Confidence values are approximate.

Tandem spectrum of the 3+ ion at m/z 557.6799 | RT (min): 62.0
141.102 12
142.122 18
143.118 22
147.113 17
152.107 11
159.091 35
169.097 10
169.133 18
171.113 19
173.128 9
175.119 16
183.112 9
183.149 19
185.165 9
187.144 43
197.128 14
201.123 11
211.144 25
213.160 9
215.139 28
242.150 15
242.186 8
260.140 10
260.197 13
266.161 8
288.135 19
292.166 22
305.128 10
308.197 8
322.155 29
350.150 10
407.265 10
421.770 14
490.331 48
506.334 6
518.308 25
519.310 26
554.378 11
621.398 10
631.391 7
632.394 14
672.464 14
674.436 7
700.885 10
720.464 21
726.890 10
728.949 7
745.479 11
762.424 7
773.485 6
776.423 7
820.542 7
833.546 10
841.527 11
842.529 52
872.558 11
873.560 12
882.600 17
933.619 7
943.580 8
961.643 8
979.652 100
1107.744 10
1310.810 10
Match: LTWYKPPLTVLVIK
Match confidence: 0.99
Mods: none
Molecular formula: C84H135N17O18
Mass error: +0.5 ppm
Precursor neutral mass: 1670.018 Da
Peak labels:
147.11  y1
159.09  immonium W
187.14  a2
197.13  b2-H2O
215.14  b2
242.19  y2-H2O
260.20  y2
308.20  int. PPL
490.33  y9++
554.38  y10++
621.40  int. PPLTVL
672.46  y6
728.95  y12++
882.60  y8
961.64  y9-H2O
979.65  y9
1107.74  y10

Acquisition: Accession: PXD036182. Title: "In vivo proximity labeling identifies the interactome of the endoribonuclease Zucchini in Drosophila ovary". The sample was obtained from Drosophila melanogaster. Sample details: material: ovary; genotype: transgenic Zucchini-TurboID; treatment: bait: Zucchini-TurboID; extract: streptavidin-enriched biotinylated peptides. For digestion, trypsin was used. Peptides were fragmented with HCD and the spectra were recorded on Orbitrap Eclipse.